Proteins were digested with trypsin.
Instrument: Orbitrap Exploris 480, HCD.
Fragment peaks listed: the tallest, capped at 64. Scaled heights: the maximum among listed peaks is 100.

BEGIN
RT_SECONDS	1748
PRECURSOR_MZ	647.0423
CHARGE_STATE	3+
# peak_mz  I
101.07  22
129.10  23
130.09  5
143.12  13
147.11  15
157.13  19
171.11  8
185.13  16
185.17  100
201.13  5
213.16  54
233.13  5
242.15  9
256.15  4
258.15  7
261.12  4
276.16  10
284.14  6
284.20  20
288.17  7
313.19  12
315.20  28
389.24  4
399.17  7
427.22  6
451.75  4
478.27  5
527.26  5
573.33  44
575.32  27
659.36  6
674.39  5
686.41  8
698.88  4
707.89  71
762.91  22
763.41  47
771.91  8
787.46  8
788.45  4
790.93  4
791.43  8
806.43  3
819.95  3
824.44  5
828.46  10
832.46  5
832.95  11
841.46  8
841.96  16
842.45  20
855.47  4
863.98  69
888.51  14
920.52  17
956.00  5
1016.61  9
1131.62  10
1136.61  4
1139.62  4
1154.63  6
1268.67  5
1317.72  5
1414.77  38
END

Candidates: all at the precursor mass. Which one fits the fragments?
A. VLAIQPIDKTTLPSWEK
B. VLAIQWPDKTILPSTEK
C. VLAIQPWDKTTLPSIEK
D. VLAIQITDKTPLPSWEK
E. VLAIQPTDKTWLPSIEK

Selected: C, VLAIQPWDKTTLPSIEK. Matched ions (b and y): 12 for A, 14 for B, 19 for C, 10 for D and 15 for E.

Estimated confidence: very strong
Peaks accounted for: y1 at 147.11 | y2 at 276.16 | y3 at 389.24 | y5 at 573.33 | y6 at 686.41 | y7 at 787.46 | y8 at 888.51 | y9 at 1016.61 | y10 at 1131.62 | y11 at 1317.72 | y11(2+) at 659.36 | y12 at 1414.77 | y12(2+) at 707.89 | y13(2+) at 771.91 | y14(2+) at 828.46 | y15(2+) at 863.98 | y16(2+) at 920.52 | b2 at 213.16 | b3 at 284.20 | y1-H2O at 129.10 | y1-NH3 at 130.09 | y2-H2O at 258.15 | y12-H2O(2+) at 698.88 | y13-H2O(2+) at 762.91 | y13-NH3(2+) at 763.41 | y14-NH3(2+) at 819.95 | y15-NH3(2+) at 855.47 | a2 at 185.17 | internal SI at 201.13 | internal IQ at 242.15 | internal PW-CO at 256.15 | internal PW at 284.14 | internal AIQ at 313.19 | internal PWD at 399.17 | internal PSIE at 427.22 | immonium Q at 101.07
Likely interfering peptide: AVLDKMEAQLRPVETPMVPYPAK, charge 4, m/z 646.60; its peaks: b2 at 171.11 | y3 at 315.20 | y4 at 478.27 | y5 at 575.32 | y6 at 674.39